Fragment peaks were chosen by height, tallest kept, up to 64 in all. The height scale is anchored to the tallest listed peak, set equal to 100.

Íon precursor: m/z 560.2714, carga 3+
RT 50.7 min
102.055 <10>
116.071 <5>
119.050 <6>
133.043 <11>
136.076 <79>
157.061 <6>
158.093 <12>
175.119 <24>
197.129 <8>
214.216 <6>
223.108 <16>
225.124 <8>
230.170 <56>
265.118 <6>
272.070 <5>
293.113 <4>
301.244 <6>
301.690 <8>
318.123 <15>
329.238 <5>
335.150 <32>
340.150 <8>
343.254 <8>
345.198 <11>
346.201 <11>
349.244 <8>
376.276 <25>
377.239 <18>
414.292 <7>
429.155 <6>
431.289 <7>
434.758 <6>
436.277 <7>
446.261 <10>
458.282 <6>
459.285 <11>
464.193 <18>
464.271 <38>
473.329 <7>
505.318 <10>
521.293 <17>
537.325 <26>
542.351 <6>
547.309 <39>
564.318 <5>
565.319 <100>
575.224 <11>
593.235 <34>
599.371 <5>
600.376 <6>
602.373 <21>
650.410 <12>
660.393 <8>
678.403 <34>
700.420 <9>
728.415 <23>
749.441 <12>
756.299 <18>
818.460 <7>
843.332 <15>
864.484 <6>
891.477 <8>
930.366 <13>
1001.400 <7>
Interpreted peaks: 175.119 = y1 +R | 335.150 = y2 +C(+57.02) | 464.193 = y3 +E | 593.235 = y4 +E | 756.299 = y5 +Y | 843.332 = y6 +S | 930.366 = y7 +S | 1001.400 = y8 +A | 377.239 = b1 +(+229.16)-F | 464.271 = b2 +S | 565.319 = b3 +T | 678.403 = b4 +I | 749.441 = b5 +A | 158.093 = y1-17 | 318.123 = y2-17 | 575.224 = y4-18 | 446.261 = b2-18 | 547.309 = b3-18 | 660.393 = b4-18 | 818.460 = b6-18 | 349.244 = a1 | 436.277 = a2 | 537.325 = a3 | 650.410 = a4 | 265.118 = YE-28 internal | 293.113 = YE internal | 102.055 = imm(E) | 133.043 = imm(C(cam)) | 136.076 = imm(Y) | 230.170 = tag ion
Likeliest peptide: (+229.16)-FSTIASSYEEC(+57.02)R
Confidence in the match: firm, 99%
Mods: a TMT 6/10/11-plex tag on the N-terminus and carbamidomethylation on C11
Molecular formula: C69[13C]4H112N17[15N]O25S
Precursor mass error: +3.1 ppm
Backbone bonds with an ion: 11 of 11
Protein match: Dipeptidyl peptidase 3 (Dpp3, Q99KK7)
Position in protein: 499-510
Protein's organism: Mus musculus
Order not shown by the fragments: none
Probably mixed in: (+229.16)-LAQGEYIAPEK(+229.16) (3+), giving 376.276 = y1 | 414.292 = b2 | 505.318 = y2 | 542.351 = b3 | 599.371 = b4 | 602.373 = y3 | 728.415 = b5 | 891.477 = b6

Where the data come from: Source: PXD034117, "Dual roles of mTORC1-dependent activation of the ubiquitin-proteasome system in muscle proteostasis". Sample species: Mus musculus. The sample: material: skeletal muscle. Enzyme: trypsin. Instrument of acquisition: Q Exactive HF.